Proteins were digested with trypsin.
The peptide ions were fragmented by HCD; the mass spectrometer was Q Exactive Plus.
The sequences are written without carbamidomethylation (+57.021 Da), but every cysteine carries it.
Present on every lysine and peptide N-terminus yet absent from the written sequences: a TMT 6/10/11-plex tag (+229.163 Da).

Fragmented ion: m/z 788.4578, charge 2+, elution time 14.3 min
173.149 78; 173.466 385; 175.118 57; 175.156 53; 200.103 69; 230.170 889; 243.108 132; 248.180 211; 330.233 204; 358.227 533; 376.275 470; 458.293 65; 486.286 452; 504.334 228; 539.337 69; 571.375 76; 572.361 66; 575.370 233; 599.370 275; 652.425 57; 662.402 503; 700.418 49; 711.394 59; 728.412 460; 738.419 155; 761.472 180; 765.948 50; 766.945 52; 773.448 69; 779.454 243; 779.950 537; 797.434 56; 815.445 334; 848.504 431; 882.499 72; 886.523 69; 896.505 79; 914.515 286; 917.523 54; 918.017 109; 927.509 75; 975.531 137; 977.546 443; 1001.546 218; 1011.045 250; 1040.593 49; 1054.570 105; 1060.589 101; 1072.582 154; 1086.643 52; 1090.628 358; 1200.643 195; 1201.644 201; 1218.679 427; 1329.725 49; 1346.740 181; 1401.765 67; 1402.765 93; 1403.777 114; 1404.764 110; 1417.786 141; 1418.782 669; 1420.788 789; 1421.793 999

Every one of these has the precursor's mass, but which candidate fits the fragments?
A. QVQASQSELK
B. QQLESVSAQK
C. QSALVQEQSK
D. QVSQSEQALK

Answer: B
Per candidate, the matched b and y ions number 4 for A, 18 for B, 4 for C and 4 for D.

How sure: almost certain
Assignments: 230.170 (whole tag); 779.950 (precursor-NH3^2+); 358.227 (b1); 662.402 (y4); 376.275 (y1); 728.412 (b4); 486.286 (b2); 977.546 (y7); 848.504 (y6); 1218.679 (y9); 1090.628 (y8); 815.445 (b5); 914.515 (b6); 599.370 (b3); 779.454 (precursor-H2O^2+); 575.370 (y3); 504.334 (y2); 1001.546 (b7); 330.233 (a1); 1201.644 (b9 13C); 1200.643 (b9); 761.472 (y5); 1072.582 (b8); 1054.570 (b8-H2O); 896.505 (b6-H2O); 571.375 (a3); 886.523 (a6); 200.103 (int. AQ); 458.293 (a2); 797.434 (b5-H2O); 700.418 (a4)